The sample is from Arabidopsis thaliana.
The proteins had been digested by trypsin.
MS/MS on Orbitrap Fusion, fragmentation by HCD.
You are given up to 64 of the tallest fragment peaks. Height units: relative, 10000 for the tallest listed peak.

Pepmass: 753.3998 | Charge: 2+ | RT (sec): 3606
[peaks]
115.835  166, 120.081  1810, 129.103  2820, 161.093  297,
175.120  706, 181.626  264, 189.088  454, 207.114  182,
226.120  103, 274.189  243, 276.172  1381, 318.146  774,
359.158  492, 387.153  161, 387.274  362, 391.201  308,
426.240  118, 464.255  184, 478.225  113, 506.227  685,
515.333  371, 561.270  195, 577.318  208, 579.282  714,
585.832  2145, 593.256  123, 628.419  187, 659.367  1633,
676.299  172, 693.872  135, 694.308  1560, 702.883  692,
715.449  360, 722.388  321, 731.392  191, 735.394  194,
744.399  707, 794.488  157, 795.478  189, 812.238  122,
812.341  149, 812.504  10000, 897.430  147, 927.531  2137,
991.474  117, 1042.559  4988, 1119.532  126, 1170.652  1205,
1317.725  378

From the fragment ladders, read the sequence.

A precursor at m/z 753.3998 with charge 2+ means a neutral mass of 1504.785 Da.

The y series is read from the C-terminus and starts from water plus a proton (19.018):
y1 175.120: +156.102 = R
y2 274.189: +99.069 = V
y3 387.274: +113.085 = L/I
y4 515.333: +128.059 = Q
y5 628.419: +113.086 = L/I
y6 715.449: +87.030 = S
y7 812.504: +97.055 = P
y8 927.531: +115.027 = D
y9 1042.559: +115.028 = D
y10 1170.652: +128.093 = K
y11 1317.725: +147.073 = F
How far from the last y ion to MH+? 188.07 = maybe G + M, or S + T; order not shown

The b series is read from the N-terminus and starts from a proton (1.007):
b2 189.088: +188.081 = maybe G + M, or S + T; order not shown
b4 464.255: +275.167 = maybe F + K; order not shown
b5 579.282: +115.027 = D
b6 694.308: +115.026 = D
b 991.474: +297.166 = residues left unassigned
b 1119.532: +128.058 = Q
From: last b ion; to: whole peptide (MH+ - H2O); difference: 368.25 = residues left unassigned

From these steps alone: <gap 188.081>FKDDPSLQLVR. L = Leu or Ile.

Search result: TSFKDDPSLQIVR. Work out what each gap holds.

- TS: calculated 188.080, observed 188.081
Calculated mass 1504.789 Da; observed 1504.785 Da.

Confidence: 99%
Fragment matches: 120.081 imm F | 161.093 a2 | 175.120 y1 | 189.088 b2 | 274.189 y2 | 276.172 int(FK) | 318.146 b3-18 | 359.158 int(KDD) | 387.274 y3 | 391.201 int(FKD) | 426.240 int(PSLQ) | 464.255 b4 | 506.227 int(FKDD) | 515.333 y4 | 561.270 b5-18 | 577.318 y10-17(2+) | 579.282 b5 | 585.832 y10(2+) | 628.419 y5 | 659.367 y11(2+) | 676.299 b6-18 | 693.872 y12-18(2+) | 694.308 b6 | 702.883 y12(2+) | 715.449 y6 | 744.399 p-18(2+) | 794.488 y7-18 | 795.478 y7-17 | 812.504 y7 | 927.531 y8 | 991.474 b9 | 1042.559 y9 | 1119.532 b10 | 1170.652 y10 | 1317.725 y11